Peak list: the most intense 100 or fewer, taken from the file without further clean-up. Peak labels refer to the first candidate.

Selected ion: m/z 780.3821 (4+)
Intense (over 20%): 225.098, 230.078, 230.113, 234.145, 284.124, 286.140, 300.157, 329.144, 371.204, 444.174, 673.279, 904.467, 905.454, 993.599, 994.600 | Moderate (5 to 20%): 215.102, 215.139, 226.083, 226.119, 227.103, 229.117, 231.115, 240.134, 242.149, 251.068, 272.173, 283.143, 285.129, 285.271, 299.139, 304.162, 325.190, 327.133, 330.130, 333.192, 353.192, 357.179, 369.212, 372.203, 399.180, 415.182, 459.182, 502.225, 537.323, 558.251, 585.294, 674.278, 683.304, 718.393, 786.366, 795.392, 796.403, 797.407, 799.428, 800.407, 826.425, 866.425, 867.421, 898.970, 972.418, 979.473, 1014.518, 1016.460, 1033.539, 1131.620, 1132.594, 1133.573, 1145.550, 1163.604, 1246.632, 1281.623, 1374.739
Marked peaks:
mz,ion
234.145,y2
371.204,y3
718.393,y6
240.134,y6^3+
283.143,y7^3+
904.467,y8
1131.620,y10
1246.632,y11
1374.739,y12
230.113,b2
459.182,b4
558.251,b5
673.279,b6
786.366,b7
972.418,b9
353.192,y3-H2O
1014.518,y9-H2O
327.133,b3-NH3
286.140,ADV internal
300.157,DIA internal
329.144,NDV internal
330.130,DVD internal
357.179,ADVA internal
415.182,DIAD internal
444.174,NDVD internal
231.115,b2 13C
372.203,y3 13C
674.278,b6 13C
ID: TQNDVDIADVAYYFEKDVKGESLFHSK, firm
Mass error: +2.0 ppm
Protein: Epithelial cell adhesion molecule (EPCAM, P16422)
Position in protein: 203-229

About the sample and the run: Sample from Homo sapiens. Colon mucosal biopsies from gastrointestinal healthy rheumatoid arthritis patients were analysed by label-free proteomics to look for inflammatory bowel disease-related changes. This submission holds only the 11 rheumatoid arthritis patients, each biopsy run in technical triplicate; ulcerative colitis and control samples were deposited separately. Experimental condition: material: colon mucosa biopsy; clinical group: rheumatoid arthritis, gastrointestinal healthy; method: label-free LC-MS/MS, Q Exactive Plus, positive DDA. Proteolysis: trypsin. The experiment used HCD for fragmentation.